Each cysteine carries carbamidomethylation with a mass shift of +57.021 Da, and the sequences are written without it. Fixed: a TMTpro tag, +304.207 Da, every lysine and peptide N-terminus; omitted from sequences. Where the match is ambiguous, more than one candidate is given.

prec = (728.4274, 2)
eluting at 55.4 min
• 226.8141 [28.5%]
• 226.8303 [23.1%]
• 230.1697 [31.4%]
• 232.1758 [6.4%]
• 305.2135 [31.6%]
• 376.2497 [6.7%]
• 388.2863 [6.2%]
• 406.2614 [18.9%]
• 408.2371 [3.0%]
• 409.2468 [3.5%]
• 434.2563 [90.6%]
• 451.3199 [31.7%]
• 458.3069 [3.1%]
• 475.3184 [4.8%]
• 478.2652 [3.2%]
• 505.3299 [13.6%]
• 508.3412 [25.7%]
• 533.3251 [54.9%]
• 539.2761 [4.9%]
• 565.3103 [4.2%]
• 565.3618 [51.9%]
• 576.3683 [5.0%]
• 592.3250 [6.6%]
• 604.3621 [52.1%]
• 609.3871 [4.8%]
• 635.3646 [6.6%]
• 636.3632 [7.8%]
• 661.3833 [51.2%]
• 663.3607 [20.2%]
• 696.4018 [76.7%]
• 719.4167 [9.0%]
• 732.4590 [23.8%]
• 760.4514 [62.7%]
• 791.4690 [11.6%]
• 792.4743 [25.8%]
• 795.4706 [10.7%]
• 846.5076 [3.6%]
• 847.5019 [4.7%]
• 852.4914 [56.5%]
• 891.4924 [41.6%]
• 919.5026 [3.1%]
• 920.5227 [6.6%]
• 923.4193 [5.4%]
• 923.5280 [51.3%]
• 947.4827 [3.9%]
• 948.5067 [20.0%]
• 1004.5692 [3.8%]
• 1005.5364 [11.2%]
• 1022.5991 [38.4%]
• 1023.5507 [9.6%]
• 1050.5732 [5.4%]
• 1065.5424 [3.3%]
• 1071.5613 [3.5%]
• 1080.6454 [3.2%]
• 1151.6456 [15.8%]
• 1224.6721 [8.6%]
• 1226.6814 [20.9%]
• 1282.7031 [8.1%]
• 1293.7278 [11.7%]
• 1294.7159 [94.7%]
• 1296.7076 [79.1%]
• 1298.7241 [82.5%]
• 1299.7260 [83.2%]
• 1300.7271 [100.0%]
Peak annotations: [(451.32, "y1"), (508.34, "y2"), (565.36, "y3"), (696.40, "y4"), (795.47, "y5"), (852.49, "y6"), (923.53, "y7"), (1022.60, "y8"), (434.26, "b1"), (533.33, "b2"), (604.36, "b3"), (661.38, "b4"), (760.45, "b5"), (891.49, "b6"), (948.51, "b7"), (1005.54, "b8"), (406.26, "a1"), (505.33, "a2"), (576.37, "a3"), (732.46, "a5"), (920.52, "a7"), (719.42, "prec-H2O^2+"), (305.21, "cleaved tag")]
Suggested sequence: EVAGVMGGK - near certain
Calculated monoisotopic mass: 1454.8412 Da | Precursor error: -0.7 ppm | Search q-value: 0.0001 | Taxon: Bdellovibrio bacteriovorus | Precursor neutral mass: 1454.840 Da

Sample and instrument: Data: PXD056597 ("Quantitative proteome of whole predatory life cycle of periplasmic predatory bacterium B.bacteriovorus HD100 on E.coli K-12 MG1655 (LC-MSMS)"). Source species: Bdellovibrio bacteriovorus HD100. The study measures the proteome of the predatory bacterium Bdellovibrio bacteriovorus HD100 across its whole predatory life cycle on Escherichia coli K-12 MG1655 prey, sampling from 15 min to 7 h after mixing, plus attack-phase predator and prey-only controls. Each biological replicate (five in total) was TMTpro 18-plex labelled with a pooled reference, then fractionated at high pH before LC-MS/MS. Recorded for this sample: strain: HD100 and K-12 MG1655; material: cell pellet; genotype: wild type; medium: Ca/HEPES buffer. The peptides result from digestion with trypsin. MS instrument: Orbitrap Fusion Lumos.